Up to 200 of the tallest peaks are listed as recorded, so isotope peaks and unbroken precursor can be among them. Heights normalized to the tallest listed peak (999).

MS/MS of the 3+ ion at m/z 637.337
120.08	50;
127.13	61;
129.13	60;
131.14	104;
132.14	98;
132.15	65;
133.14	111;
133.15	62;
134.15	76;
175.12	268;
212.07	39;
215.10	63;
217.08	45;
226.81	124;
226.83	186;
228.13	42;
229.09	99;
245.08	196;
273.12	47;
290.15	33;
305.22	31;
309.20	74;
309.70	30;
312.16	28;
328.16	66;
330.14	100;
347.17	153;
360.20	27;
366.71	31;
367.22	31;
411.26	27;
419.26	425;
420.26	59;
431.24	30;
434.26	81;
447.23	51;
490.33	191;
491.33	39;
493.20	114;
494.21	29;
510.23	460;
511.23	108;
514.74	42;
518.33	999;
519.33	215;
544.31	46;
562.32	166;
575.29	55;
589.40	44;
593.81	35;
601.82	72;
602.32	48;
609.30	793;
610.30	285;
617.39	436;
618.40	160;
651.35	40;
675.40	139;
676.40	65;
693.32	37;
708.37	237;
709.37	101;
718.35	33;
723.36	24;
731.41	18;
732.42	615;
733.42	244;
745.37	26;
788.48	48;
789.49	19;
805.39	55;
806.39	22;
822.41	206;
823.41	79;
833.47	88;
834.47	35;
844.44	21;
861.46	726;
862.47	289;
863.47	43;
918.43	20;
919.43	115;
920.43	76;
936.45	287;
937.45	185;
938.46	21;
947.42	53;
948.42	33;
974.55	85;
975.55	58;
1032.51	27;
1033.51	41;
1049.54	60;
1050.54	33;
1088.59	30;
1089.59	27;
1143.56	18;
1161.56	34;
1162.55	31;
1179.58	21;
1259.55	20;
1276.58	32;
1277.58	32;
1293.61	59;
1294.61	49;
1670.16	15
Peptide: [TMTpro]-NVVDELNNVVYGDR - confident, 99%
Modified residues: a TMTpro tag on the N-terminus
Calculated monoisotopic mass: 1908.9866 Da
Intensity explained: 84%
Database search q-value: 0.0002
Taxon: Bdellovibrio bacteriovorus
Order taken from the database: none
Fragment assignments:
ion	m/z
b2	518.33
y5	609.30
b5	861.46
b4	732.42
y4	510.23
b3	617.39
b1	419.26
b5 M+1	862.47
y8	936.45
y5 M+1	610.30
y1	175.12
b4 M+1	733.42
y6	708.37
b2 M+1	519.33
y7	822.41
int(DE)	245.08
a2	490.33
y8 M+1	937.45
b3 M+1	618.40
y3	347.17
y8-NH3	919.43
y4-NH3	493.20
reporter	133.14
y4 M+1	511.23
reporter	131.14
y6 M+1	709.37
y3-NH3	330.14
int(NN)	229.09
reporter	132.14
a5	833.47
b6	974.55
y7 M+1	823.41
reporter	134.15
y8-NH3 M+1	920.43
int(NNV)	328.16
reporter	132.15
int(VD)	215.10
reporter	133.15
reporter	127.13
reporter	129.13
y9	1049.54
b1 M+1	420.26
y11	1293.61
b6 M+1	975.55
y7-NH3	805.39
y11 M+1	1294.61
y2-NH3	273.12
int(DE-CO)	217.08
a3	589.40
b5 M+2	863.47
int(LN)	228.13
a2 M+1	491.33
a5 M+1	834.47
y10-NH3	1161.56
y2	290.15
y9 M+1	1050.54
y11-NH3 M+1	1277.58
y11-NH3	1276.58
intact tag	305.22
b7	1088.59
y4-NH3 M+1	494.21
y9-NH3	1032.51
b7 M+1	1089.59
y7-NH3 M+1	806.39
b5-NH3	844.44
y8 M+2	938.46

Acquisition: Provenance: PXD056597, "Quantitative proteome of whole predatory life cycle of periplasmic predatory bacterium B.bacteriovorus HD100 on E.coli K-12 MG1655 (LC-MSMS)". The sample analysed here came from Bdellovibrio bacteriovorus HD100. Sample conditions: strain: HD100 and K-12 MG1655; material: cell pellet; genotype: wild type; medium: Ca/HEPES buffer. Proteolytic enzyme: trypsin. The instrument in this experiment was Orbitrap Fusion Lumos.